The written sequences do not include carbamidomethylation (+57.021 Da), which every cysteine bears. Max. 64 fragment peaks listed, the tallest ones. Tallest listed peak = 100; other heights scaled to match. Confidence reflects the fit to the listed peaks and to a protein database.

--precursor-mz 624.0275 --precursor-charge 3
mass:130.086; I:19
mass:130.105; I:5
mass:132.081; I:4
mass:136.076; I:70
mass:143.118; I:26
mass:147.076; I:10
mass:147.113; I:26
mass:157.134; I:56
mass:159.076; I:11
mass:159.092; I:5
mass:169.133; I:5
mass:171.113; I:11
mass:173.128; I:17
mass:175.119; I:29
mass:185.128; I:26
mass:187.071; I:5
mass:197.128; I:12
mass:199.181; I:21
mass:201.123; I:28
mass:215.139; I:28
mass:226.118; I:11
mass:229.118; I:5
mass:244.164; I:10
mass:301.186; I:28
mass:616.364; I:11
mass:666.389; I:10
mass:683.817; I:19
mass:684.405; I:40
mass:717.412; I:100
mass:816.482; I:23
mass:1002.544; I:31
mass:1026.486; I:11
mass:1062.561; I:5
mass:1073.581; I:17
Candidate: LAKGVNTLADAVTTTLGPK
Estimated confidence: very high
Calculated monoisotopic mass: 1869.0571 Da | Intensity explained: 73% | Backbone bonds with an ion: 10 of 18 | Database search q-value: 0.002 | Order taken from the database: L1-A2, K3-T7, D10-A11, T14-L16
Peak assignments: 130.09 -> y1-NH3, 143.12 -> int(AV-CO), 147.11 -> y1, 157.13 -> a2, 159.08 -> int(AD-CO), 171.11 -> int(AV), 173.13 -> int(VT-CO), 185.13 -> b2, 187.07 -> int(AD), 197.13 -> int(TL-H2O), 201.12 -> int(VT), 215.14 -> int(TL), 244.16 -> y2, 301.19 -> y3, 616.36 -> y6, 666.39 -> b7-H2O, 684.41 -> b7, 717.41 -> y7, 816.48 -> y8, 1002.54 -> y10, 1073.58 -> y11

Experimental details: The digest was prepared with trypsin. For these measurements the instrument was Q Exactive.